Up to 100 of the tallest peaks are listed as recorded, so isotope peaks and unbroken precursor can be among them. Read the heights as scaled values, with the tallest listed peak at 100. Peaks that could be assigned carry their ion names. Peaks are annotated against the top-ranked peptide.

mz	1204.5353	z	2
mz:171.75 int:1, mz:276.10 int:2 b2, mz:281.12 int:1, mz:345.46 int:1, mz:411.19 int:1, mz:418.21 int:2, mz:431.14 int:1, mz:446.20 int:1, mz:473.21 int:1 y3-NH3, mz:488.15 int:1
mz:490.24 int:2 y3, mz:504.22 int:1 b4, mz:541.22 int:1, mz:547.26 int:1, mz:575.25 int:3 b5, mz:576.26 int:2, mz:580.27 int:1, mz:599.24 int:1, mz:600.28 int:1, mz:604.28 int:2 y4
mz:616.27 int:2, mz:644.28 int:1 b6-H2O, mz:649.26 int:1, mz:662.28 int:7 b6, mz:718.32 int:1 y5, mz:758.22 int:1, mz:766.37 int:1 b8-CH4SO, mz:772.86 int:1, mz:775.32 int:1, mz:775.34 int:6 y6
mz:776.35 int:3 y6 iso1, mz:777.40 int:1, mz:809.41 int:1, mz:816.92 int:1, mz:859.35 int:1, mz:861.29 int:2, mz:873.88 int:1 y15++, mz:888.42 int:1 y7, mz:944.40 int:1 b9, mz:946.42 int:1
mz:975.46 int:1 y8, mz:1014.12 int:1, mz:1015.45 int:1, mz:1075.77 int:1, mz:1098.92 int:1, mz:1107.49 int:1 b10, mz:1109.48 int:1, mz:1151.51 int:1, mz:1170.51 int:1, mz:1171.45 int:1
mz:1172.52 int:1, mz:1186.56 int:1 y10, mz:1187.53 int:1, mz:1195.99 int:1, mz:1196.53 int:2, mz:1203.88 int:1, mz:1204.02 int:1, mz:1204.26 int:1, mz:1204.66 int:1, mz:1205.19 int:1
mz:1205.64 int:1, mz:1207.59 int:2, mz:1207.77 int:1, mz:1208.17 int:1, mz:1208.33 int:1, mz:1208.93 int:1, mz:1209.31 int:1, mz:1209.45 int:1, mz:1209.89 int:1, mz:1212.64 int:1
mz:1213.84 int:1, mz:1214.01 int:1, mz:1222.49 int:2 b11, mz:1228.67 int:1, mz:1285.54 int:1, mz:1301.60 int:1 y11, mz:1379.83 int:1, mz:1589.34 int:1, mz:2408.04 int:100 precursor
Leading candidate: M[+15.9949]QIDASPANYDPNSIGNNW[+31.9898]PR 0.40; alternatively none of these 0.60

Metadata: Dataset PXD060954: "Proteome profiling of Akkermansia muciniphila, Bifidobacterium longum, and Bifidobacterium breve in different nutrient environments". The sample analysed here came from Akkermansia muciniphila ATCC BAA-835. Sample conditions: strain: ATCC BAA-835; treatment: monoculture; medium: BHI base medium; material: cell pellet; time: 24 h. Digestion enzyme: trypsin. Mass spectrometer: timsTOF Pro.